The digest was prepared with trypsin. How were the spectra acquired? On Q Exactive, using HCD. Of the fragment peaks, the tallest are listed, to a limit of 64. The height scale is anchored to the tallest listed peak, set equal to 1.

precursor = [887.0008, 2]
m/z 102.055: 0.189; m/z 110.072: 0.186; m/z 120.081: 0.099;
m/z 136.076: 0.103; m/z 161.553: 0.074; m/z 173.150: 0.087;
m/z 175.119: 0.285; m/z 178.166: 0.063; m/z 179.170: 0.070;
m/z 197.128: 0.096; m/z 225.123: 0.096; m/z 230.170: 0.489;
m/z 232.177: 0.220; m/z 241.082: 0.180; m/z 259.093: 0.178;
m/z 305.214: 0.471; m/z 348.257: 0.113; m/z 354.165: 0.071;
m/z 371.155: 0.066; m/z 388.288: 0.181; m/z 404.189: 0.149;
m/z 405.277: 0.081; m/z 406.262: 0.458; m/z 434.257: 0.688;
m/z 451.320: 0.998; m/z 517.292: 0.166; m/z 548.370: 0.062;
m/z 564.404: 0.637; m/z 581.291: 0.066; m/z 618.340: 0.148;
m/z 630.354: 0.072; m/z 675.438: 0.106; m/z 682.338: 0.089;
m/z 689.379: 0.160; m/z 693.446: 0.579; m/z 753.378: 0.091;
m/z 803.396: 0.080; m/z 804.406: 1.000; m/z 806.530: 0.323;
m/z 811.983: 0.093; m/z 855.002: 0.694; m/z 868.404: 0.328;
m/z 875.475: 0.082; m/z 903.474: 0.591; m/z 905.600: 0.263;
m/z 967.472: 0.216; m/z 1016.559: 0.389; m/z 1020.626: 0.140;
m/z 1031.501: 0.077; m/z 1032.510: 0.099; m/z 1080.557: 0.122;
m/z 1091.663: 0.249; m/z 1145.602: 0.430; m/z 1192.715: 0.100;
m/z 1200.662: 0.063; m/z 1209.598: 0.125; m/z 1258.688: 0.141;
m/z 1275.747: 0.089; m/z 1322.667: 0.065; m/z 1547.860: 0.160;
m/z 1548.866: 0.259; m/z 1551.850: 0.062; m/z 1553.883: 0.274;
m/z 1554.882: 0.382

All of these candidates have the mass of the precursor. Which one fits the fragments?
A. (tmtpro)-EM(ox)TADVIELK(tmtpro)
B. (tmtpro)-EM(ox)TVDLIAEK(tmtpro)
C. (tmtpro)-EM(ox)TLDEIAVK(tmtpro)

Option A.

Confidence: near certain
Labelled peaks:
451.320 y1
564.404 y2
693.446 y3
806.530 y4
905.600 y5
1020.626 y6
1091.663 y7
1192.715 y8
434.257 b1
581.291 b2
682.338 b3
753.378 b4
868.404 b5
967.472 b6
1080.557 b7
1209.598 b8
675.438 y3-18
1275.747 y9-64
517.292 b2-64
618.340 b3-64
689.379 b4-64
804.406 b5-64
903.474 b6-64
1016.559 b7-64
1145.602 b8-64
1258.688 b9-64
406.262 a1
855.002 precursor-64^2
102.055 E immonium
305.214 cleaved tag